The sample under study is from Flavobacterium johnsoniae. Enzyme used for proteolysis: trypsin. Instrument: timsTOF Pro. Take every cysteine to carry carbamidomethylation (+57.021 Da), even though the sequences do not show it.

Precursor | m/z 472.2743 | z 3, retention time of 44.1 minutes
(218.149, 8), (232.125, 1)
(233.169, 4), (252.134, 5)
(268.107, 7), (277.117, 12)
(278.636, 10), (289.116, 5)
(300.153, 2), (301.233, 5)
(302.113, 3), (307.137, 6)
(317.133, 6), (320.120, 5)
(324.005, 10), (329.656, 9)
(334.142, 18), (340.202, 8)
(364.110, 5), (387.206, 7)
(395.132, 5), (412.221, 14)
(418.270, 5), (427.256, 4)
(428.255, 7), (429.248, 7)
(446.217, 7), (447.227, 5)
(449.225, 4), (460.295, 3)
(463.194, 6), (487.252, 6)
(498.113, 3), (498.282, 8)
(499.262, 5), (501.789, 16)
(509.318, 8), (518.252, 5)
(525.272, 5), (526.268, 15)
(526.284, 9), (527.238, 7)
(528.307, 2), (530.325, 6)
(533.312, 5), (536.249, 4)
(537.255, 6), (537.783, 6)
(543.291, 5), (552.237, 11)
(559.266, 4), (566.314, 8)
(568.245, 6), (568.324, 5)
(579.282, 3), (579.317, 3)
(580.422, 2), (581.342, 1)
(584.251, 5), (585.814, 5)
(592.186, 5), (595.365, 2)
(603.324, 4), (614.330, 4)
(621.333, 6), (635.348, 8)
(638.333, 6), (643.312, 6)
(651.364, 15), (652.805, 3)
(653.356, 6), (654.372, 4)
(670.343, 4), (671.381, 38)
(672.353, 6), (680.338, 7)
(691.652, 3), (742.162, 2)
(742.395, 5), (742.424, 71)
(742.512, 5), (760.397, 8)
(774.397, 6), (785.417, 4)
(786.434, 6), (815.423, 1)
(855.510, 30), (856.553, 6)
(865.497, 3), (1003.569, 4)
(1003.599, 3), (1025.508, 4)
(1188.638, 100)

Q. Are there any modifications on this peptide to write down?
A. No reportable modification.

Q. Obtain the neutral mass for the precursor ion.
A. Evaluating 3 × (m/z − 1.00728) gives 1413.801 Da.

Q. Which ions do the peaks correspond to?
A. 218.149 = y2, 429.248 = y4, 543.291 = y5, 671.381 = y6, 742.424 = y7, 855.510 = y8, 428.255 = y8^2+, 501.789 = y9^2+, 566.314 = y10^2+, 1188.638 = y11, 651.364 = y12^2+, 412.221 = y4-NH3, 526.268 = y5-NH3, 585.814 = y11-H2O^2+, 533.312 = b10-H2O^2+, 277.117 = internal EF, 300.153 = internal IGE, 334.142 = internal GEF, 447.227 = internal IGEF, 460.295 = internal FIAK

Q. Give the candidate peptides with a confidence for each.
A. LIGEFIAKNPNAK [99%]